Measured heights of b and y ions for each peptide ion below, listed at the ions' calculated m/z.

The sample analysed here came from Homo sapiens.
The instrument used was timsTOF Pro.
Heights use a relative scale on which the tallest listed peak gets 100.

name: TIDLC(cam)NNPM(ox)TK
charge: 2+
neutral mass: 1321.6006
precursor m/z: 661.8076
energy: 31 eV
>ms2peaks
[330.166, 100] <b3>
[395.196, 50] <y3>
[443.250, 25] <b4>
[492.249, 70] <y4>
[603.281, 26] <b5>
[606.292, 19] <y5>
[717.324, 18] <b6>
[720.334, 11] <y6>
[831.367, 46] <b7>
[880.365, 26] <y7>
[993.449, 44] <y8>
[1075.455, 27] <b9>
[1108.476, 63] <y9>
$$$$

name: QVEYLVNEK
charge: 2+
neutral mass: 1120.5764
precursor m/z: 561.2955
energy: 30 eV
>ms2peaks
[228.134, 100] <b2>
[357.177, 27] <b3>
[390.198, 80] <y3>
[489.267, 73] <y4>
[602.351, 94] <y5>
[765.414, 43] <y6>
[894.457, 34] <y7>
[993.525, 17] <y8>
$$$$

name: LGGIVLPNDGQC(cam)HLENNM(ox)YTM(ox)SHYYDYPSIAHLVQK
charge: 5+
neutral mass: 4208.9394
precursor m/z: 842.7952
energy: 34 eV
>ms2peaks
[228.134, 90] <b3>
[341.218, 45] <b4>
[374.240, 47] <y3>
[440.287, 42] <b5>
[487.324, 64] <y4>
[496.798, 100] <y9^2>
[553.371, 63] <b6>
[578.330, 48] <y10^2>
[624.383, 68] <y5>
[695.420, 26] <y6>
[808.504, 50] <y7>
[879.493, 19] <b9>
[895.536, 27] <y8>
[916.441, 6] <b17^2>
[992.589, 33] <y9>
[1071.491, 59] <b19^2>
[1116.525, 61] <y18^2>
[1155.652, 36] <y10>
$$$$

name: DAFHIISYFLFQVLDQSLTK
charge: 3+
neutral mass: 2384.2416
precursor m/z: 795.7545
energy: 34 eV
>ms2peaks
[402.727, 60] <y7^2>
[448.277, 41] <y4>
[471.199, 41] <b4>
[516.290, 69] <y9^2>
[547.769, 40] <b9^2>
[576.335, 66] <y5>
[584.283, 53] <b5>
[589.824, 58] <y10^2>
[604.311, 20] <b10^2>
[677.845, 96] <b11^2>
[691.362, 41] <y6>
[697.367, 63] <b6>
[741.874, 53] <b12^2>
[784.399, 45] <b7>
[791.409, 60] <b13^2>
[804.446, 80] <y7>
[903.515, 100] <y8>
[947.462, 41] <b8>
[1031.573, 28] <y9>
[1094.531, 46] <b9>
[1178.642, 58] <y10>
[1207.615, 28] <b10>
$$$$

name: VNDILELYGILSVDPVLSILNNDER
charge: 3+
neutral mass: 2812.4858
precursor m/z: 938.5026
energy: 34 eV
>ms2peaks
[647.274, 77] <y5>
[760.358, 64] <y6>
[797.440, 69] <b7>
[842.449, 100] <y15^2>
[927.502, 91] <y17^2>
[1073.559, 63] <y9>
[1384.707, 12] <y12>
$$$$